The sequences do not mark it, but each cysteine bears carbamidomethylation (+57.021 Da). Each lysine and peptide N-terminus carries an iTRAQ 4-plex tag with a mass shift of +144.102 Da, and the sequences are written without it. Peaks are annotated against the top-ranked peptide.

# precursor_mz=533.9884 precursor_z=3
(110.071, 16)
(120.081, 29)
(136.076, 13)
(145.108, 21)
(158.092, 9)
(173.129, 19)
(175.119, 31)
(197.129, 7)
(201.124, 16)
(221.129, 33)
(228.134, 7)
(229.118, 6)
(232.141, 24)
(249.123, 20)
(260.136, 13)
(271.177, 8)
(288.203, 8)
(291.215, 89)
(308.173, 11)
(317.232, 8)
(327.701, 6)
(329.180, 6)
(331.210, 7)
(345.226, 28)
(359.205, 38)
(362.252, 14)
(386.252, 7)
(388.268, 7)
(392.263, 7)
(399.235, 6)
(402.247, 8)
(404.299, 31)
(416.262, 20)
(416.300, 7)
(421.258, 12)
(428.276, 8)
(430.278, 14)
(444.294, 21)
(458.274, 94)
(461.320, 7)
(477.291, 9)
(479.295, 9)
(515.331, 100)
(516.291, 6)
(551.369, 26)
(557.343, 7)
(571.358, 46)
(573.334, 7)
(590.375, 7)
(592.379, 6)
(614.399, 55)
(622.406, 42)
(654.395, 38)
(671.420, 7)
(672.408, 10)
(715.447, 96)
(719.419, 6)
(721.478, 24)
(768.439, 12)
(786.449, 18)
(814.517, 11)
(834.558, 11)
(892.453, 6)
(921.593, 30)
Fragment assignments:
cleaved tag	145.108
y1-NH3	158.092
internal VT-CO	173.129
y1	175.119
internal VT	201.124
internal VQ	228.134
a1	232.141
b1	260.136
y2-NH3	271.177
y2	288.203
internal LTN	329.180
a2	331.210
b2	359.205
y3-NH3	399.235
y3	416.262
a3	430.278
b3	458.274
y4	515.331
b4	571.358
y5	614.399
b5-H2O	654.395
b5	672.408
y6	715.447
b6-H2O	768.439
b6	786.449
y7	814.517
Candidate: DVVLTNVTVVQLR 99%
Modifications: only the fixed ones
Elemental formula: C68[13C]3H126N19[15N]O21
Intensity explained: 55%
Cleavages seen: 12 of 12

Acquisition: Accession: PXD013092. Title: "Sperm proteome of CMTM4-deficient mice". Origin (species): Mus musculus. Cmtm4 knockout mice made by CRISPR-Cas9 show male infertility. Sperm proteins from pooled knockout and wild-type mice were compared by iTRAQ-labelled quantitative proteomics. Recorded for this sample: material: sperm; itraq mix: Cmtm4 knockout and wild type. Enzyme: trypsin. Source instrument: Q Exactive.